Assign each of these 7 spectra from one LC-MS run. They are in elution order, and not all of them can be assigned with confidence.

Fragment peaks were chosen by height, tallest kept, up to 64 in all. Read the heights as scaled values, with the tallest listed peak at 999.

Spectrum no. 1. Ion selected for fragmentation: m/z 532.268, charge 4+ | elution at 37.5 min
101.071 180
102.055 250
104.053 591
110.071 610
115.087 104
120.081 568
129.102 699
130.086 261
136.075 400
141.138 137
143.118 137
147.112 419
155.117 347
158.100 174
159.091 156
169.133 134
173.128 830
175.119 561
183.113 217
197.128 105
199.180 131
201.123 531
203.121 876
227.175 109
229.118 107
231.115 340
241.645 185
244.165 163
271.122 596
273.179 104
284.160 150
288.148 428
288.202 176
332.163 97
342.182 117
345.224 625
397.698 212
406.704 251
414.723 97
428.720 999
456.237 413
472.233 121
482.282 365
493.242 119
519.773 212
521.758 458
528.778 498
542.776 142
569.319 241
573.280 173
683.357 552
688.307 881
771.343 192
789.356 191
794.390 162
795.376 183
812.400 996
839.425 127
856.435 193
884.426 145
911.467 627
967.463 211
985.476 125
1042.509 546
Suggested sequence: MRPSTDTIT[Dehydrated]VMVENSHGLR (tentative); MRPSTDT[Dehydrated]ITVMVENSHGLR (doubtful)
Ion assignments (best match):
101.071 180 unknown
102.055 250 immonium E
104.053 591 immonium M
110.071 610 immonium H
115.087 104 unknown
120.081 568 unknown
129.102 699 unknown
130.086 261 unknown
136.075 400 unknown
141.138 137 unknown
143.118 137 unknown
147.112 419 unknown
155.117 347 internal T[Dehydrated]V-CO
158.100 174 unknown
159.091 156 unknown
169.133 134 internal IT[Dehydrated]-CO
173.128 830 unknown
175.119 561 y1
183.113 217 internal T[Dehydrated]V
197.128 105 internal IT[Dehydrated]
199.180 131 unknown
201.123 531 internal VE-CO
203.121 876 internal VM-CO
227.175 109 unknown
229.118 107 internal VE
231.115 340 internal VM
241.645 185 y4²⁺
244.165 163 unknown
271.122 596 b2-NH3
273.179 104 unknown
284.160 150 unknown
288.148 428 b2
288.202 176 y2
332.163 97 unknown
342.182 117 y6²⁺
345.224 625 y3
397.698 212 y7-H2O²⁺
406.704 251 y7²⁺
414.723 97 unknown
428.720 999 unknown
456.237 413 y8²⁺
472.233 121 b4
482.282 365 y4
493.242 119 b9²⁺
519.773 212 unknown
521.758 458 y9²⁺
528.778 498 unknown
542.776 142 b10²⁺
569.319 241 y5
573.280 173 b5
683.357 552 y6
688.307 881 b6
771.343 192 b7-H2O
789.356 191 b7
794.390 162 y7-H2O
795.376 183 y7-NH3
812.400 996 y7
839.425 127 unknown
856.435 193 unknown
884.426 145 b8-H2O
911.467 627 y8
967.463 211 b9-H2O
985.476 125 b9
1042.509 546 y9

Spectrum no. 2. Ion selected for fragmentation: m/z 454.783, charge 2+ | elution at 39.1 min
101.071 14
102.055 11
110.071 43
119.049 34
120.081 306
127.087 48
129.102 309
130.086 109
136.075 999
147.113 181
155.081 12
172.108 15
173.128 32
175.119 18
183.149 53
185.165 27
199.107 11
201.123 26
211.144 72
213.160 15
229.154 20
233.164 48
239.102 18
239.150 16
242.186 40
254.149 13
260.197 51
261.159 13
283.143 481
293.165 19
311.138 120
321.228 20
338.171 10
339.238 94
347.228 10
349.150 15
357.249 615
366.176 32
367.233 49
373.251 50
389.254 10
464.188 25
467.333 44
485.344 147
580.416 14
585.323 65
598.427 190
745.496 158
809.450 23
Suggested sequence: YFIKPLK (confident)
Termini: one end was not made by the enzyme
Ion assignments:
101.071 14 unknown
102.055 11 unknown
110.071 43 unknown
119.049 34 unknown
120.081 306 immonium F
127.087 48 unknown
129.102 309 y1-H2O
130.086 109 y1-NH3
136.075 999 immonium Y
147.113 181 y1
155.081 12 unknown
172.108 15 unknown
173.128 32 unknown
175.119 18 unknown
183.149 53 internal PL-CO
185.165 27 unknown
199.107 11 unknown
201.123 26 unknown
211.144 72 internal PL
213.160 15 unknown
229.154 20 unknown
233.164 48 internal FI-CO
239.102 18 unknown
239.150 16 unknown
242.186 40 y2-H2O
254.149 13 unknown
260.197 51 y2
261.159 13 internal FI
283.143 481 a2
293.165 19 unknown
311.138 120 b2
321.228 20 unknown
338.171 10 unknown
339.238 94 y3-H2O
347.228 10 unknown
349.150 15 unknown
357.249 615 y3
366.176 32 unknown
367.233 49 unknown
373.251 50 y6²⁺
389.254 10 internal FIK
464.188 25 unknown
467.333 44 y4-H2O
485.344 147 y4
580.416 14 unknown
585.323 65 unknown
598.427 190 y5
745.496 158 y6
809.450 23 unknown

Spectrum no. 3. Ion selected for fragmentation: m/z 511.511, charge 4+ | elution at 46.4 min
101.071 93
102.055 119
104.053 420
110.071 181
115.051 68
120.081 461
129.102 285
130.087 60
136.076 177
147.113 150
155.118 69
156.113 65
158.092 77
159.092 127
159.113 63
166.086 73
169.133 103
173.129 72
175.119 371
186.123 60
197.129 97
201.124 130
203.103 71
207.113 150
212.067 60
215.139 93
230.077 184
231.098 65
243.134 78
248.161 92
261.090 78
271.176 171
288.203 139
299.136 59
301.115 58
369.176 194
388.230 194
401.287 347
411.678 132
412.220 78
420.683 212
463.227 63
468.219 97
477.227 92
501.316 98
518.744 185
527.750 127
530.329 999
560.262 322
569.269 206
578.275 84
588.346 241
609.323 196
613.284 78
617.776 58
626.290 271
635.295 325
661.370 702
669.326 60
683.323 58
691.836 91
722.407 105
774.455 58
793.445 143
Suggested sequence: NNK[Carbamidomethyl]DSHSLTTNIMEILR (tentative); NNKDSH[Carbamidomethyl]SLTTNIMEILR (doubtful)
Ion assignments (best match):
101.071 93 unknown
102.055 119 immonium E
104.053 420 immonium M
110.071 181 immonium H
115.051 68 unknown
120.081 461 unknown
129.102 285 unknown
130.087 60 unknown
136.076 177 unknown
147.113 150 unknown
155.118 69 unknown
156.113 65 unknown
158.092 77 y1-NH3
159.092 127 unknown
159.113 63 unknown
166.086 73 unknown
169.133 103 unknown
173.129 72 internal SL-CO
175.119 371 y1
186.123 60 unknown
197.129 97 internal LT-H2O
201.124 130 internal SL
203.103 71 internal TT
207.113 150 unknown
212.067 60 b2-NH3
215.139 93 internal LT
230.077 184 unknown
231.098 65 unknown
243.134 78 internal EI
248.161 92 unknown
261.090 78 internal ME
271.176 171 y2-NH3
288.203 139 y2
299.136 59 unknown
301.115 58 unknown
369.176 194 unknown
388.230 194 unknown
401.287 347 y3
411.678 132 b7-H2O²⁺
412.220 78 unknown
420.683 212 b7²⁺
463.227 63 unknown
468.219 97 b8-H2O²⁺
477.227 92 b8²⁺
501.316 98 unknown
518.744 185 b9-H2O²⁺
527.750 127 b9²⁺
530.329 999 y4
560.262 322 unknown
569.269 206 b10-H2O²⁺
578.275 84 b10²⁺
588.346 241 unknown
609.323 196 unknown
613.284 78 unknown
617.776 58 unknown
626.290 271 b11-H2O²⁺
635.295 325 b11²⁺
661.370 702 y5
669.326 60 unknown
683.323 58 b12-NH3²⁺
691.836 91 b12²⁺
722.407 105 unknown
774.455 58 y6
793.445 143 unknown

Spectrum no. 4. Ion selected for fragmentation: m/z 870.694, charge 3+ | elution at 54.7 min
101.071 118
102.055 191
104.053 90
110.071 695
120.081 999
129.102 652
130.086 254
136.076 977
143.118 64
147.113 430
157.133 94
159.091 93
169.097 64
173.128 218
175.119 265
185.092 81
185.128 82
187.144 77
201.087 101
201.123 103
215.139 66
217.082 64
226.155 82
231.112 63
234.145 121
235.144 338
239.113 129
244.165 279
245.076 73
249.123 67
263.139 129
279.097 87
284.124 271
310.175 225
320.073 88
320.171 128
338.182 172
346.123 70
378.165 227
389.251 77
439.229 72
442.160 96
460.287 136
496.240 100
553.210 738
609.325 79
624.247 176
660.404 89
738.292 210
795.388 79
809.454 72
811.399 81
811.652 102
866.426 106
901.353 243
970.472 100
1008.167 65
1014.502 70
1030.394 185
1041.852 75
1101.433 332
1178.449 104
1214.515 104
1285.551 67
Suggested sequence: VYDYYETDEFAIAEYNAPC[Cysteinyl]SK (fairly confident)
Ion assignments:
101.071 118 unknown
102.055 191 immonium E
104.053 90 unknown
110.071 695 unknown
120.081 999 immonium F
129.102 652 y1-H2O
130.086 254 y1-NH3
136.076 977 immonium Y
143.118 64 unknown
147.113 430 y1
157.133 94 internal AI-CO
159.091 93 unknown
169.097 64 internal AP
173.128 218 unknown
175.119 265 unknown
185.092 81 unknown
185.128 82 internal AI
187.144 77 unknown
201.087 101 internal AE
201.123 103 unknown
215.139 66 unknown
217.082 64 internal TD
226.155 82 unknown
231.112 63 unknown
234.145 121 y2
235.144 338 a2
239.113 129 unknown
244.165 279 unknown
245.076 73 internal DE
249.123 67 unknown
263.139 129 b2
279.097 87 internal YD
284.124 271 unknown
310.175 225 unknown
320.073 88 internal PC[Cysteinyl]
320.171 128 unknown
338.182 172 unknown
346.123 70 internal ETD
378.165 227 b3
389.251 77 unknown
439.229 72 unknown
442.160 96 internal YDY
460.287 136 unknown
496.240 100 unknown
553.210 738 y4
609.325 79 unknown
624.247 176 y5
660.404 89 unknown
738.292 210 y6
795.388 79 unknown
809.454 72 unknown
811.399 81 unknown
811.652 102 unknown
866.426 106 unknown
901.353 243 y7
970.472 100 unknown
1008.167 65 unknown
1014.502 70 unknown
1030.394 185 y8
1041.852 75 unknown
1101.433 332 y9
1178.449 104 b9
1214.515 104 y10
1285.551 67 y11

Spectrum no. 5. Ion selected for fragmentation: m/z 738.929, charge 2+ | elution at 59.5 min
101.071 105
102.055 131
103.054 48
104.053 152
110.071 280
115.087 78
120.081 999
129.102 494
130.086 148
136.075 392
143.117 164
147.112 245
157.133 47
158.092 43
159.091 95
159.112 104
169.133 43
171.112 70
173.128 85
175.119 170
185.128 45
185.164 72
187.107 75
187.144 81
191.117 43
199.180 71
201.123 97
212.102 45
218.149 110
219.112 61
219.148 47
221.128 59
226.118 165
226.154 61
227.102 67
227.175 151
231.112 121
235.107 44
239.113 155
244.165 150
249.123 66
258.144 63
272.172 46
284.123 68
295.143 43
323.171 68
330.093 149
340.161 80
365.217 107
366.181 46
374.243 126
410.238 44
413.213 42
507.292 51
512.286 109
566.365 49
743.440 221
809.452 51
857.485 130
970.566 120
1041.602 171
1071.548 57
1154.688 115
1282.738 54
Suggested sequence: PPQLALNPSALLSR (fairly confident)
Termini: one end was not made by the enzyme
Ion assignments:
101.071 105 immonium Q
102.055 131 unknown
103.054 48 unknown
104.053 152 unknown
110.071 280 unknown
115.087 78 unknown
120.081 999 unknown
129.102 494 unknown
130.086 148 unknown
136.075 392 unknown
143.117 164 unknown
147.112 245 unknown
157.133 47 unknown
158.092 43 y1-NH3
159.091 95 unknown
159.112 104 unknown
169.133 43 unknown
171.112 70 unknown
173.128 85 unknown
175.119 170 y1
185.128 45 unknown
185.164 72 unknown
187.107 75 unknown
187.144 81 unknown
191.117 43 unknown
199.180 71 unknown
201.123 97 unknown
212.102 45 unknown
218.149 110 unknown
219.112 61 unknown
219.148 47 unknown
221.128 59 unknown
226.118 165 unknown
226.154 61 unknown
227.102 67 unknown
227.175 151 unknown
231.112 121 unknown
235.107 44 unknown
239.113 155 unknown
244.165 150 unknown
249.123 66 unknown
258.144 63 unknown
272.172 46 unknown
284.123 68 unknown
295.143 43 unknown
323.171 68 b3
330.093 149 unknown
340.161 80 unknown
365.217 107 unknown
366.181 46 unknown
374.243 126 unknown
410.238 44 unknown
413.213 42 unknown
507.292 51 b5
512.286 109 unknown
566.365 49 unknown
743.440 221 y7
809.452 51 unknown
857.485 130 y8
970.566 120 y9
1041.602 171 y10
1071.548 57 unknown
1154.688 115 y11
1282.738 54 y12

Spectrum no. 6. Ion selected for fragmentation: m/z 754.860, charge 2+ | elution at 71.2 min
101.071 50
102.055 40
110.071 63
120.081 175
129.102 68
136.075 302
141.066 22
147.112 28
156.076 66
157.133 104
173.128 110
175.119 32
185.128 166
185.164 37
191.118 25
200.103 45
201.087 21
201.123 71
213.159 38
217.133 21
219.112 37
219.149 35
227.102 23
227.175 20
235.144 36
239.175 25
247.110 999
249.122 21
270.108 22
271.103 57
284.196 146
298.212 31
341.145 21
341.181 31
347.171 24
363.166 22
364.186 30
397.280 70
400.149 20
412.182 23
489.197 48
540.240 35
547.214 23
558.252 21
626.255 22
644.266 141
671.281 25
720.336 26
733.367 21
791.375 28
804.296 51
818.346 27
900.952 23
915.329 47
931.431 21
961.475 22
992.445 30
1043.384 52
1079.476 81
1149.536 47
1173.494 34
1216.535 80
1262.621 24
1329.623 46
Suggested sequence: GTEAAGAMFLEAIPM (tentative)
Ion assignments:
101.071 50 unknown
102.055 40 immonium E
110.071 63 unknown
120.081 175 immonium F
129.102 68 unknown
136.075 302 unknown
141.066 22 b2-H2O
147.112 28 unknown
156.076 66 unknown
157.133 104 unknown
173.128 110 unknown
175.119 32 unknown
185.128 166 unknown
185.164 37 unknown
191.118 25 unknown
200.103 45 internal AAG
201.087 21 unknown
201.123 71 unknown
213.159 38 unknown
217.133 21 unknown
219.112 37 unknown
219.149 35 unknown
227.102 23 unknown
227.175 20 unknown
235.144 36 unknown
239.175 25 unknown
247.110 999 y2
249.122 21 unknown
270.108 22 b3-H2O
271.103 57 unknown
284.196 146 unknown
298.212 31 unknown
341.145 21 b4-H2O
341.181 31 unknown
347.171 24 unknown
363.166 22 unknown
364.186 30 unknown
397.280 70 unknown
400.149 20 unknown
412.182 23 b5-H2O
489.197 48 unknown
540.240 35 b7-H2O
547.214 23 unknown
558.252 21 b7
626.255 22 unknown
644.266 141 unknown
671.281 25 b8-H2O
720.336 26 unknown
733.367 21 unknown
791.375 28 unknown
804.296 51 unknown
818.346 27 b9-H2O
900.952 23 unknown
915.329 47 unknown
931.431 21 b10-H2O
961.475 22 unknown
992.445 30 unknown
1043.384 52 unknown
1079.476 81 unknown
1149.536 47 b12
1173.494 34 unknown
1216.535 80 unknown
1262.621 24 b13
1329.623 46 unknown

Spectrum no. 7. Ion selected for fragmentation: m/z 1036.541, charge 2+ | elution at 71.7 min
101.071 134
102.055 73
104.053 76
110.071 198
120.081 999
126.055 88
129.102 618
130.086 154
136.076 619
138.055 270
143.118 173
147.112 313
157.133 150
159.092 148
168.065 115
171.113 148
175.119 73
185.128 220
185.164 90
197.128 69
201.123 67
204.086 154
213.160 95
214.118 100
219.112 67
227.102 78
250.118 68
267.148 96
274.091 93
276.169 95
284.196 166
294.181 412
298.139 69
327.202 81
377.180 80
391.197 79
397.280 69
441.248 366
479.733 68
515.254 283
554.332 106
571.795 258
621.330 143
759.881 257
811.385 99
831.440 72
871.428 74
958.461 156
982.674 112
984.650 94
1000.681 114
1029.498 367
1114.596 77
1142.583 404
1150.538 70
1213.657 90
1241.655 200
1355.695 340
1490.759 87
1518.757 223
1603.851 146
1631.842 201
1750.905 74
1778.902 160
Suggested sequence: ELD[Dehydrated]RDTVFALVNYIFFK (doubtful); ELDRD[Dehydrated]TVFALVNYIFFK (doubtful); ELDRDT[Dehydrated]VFALVNYIFFK (doubtful); E[Dehydrated]LDRDTVFALVNYIFFK (doubtful)
Ion assignments (best match):
101.071 134 unknown
102.055 73 a1
104.053 76 unknown
110.071 198 unknown
120.081 999 immonium F
126.055 88 unknown
129.102 618 y1-H2O
130.086 154 y1-NH3
136.076 619 immonium Y
138.055 270 unknown
143.118 173 unknown
147.112 313 y1
157.133 150 internal AL-CO
159.092 148 unknown
168.065 115 unknown
171.113 148 unknown
175.119 73 unknown
185.128 220 internal AL
185.164 90 internal LV-CO
197.128 69 unknown
201.123 67 internal TV
204.086 154 unknown
213.160 95 internal LV
214.118 100 internal VN
219.112 67 internal FA
227.102 78 unknown
250.118 68 unknown
267.148 96 unknown
274.091 93 unknown
276.169 95 y2-H2O
284.196 166 internal ALV
294.181 412 y2
298.139 69 unknown
327.202 81 internal LVN
377.180 80 internal VNY
391.197 79 internal NYI
397.280 69 unknown
441.248 366 y3
479.733 68 b8²⁺
515.254 283 b9²⁺
554.332 106 y4
571.795 258 b10²⁺
621.330 143 b11²⁺
759.881 257 b13²⁺
811.385 99 unknown
831.440 72 y6
871.428 74 unknown
958.461 156 b8
982.674 112 unknown
984.650 94 unknown
1000.681 114 unknown
1029.498 367 b9
1114.596 77 unknown
1142.583 404 b10
1150.538 70 unknown
1213.657 90 a11
1241.655 200 b11
1355.695 340 b12
1490.759 87 a13
1518.757 223 b13
1603.851 146 a14
1631.842 201 b14
1750.905 74 a15
1778.902 160 b15

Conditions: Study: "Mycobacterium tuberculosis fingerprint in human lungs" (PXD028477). The study covers Homo sapiens and Mycobacterium tuberculosis H37Rv. Protease: trypsin. Recorded on Q Exactive HF-X.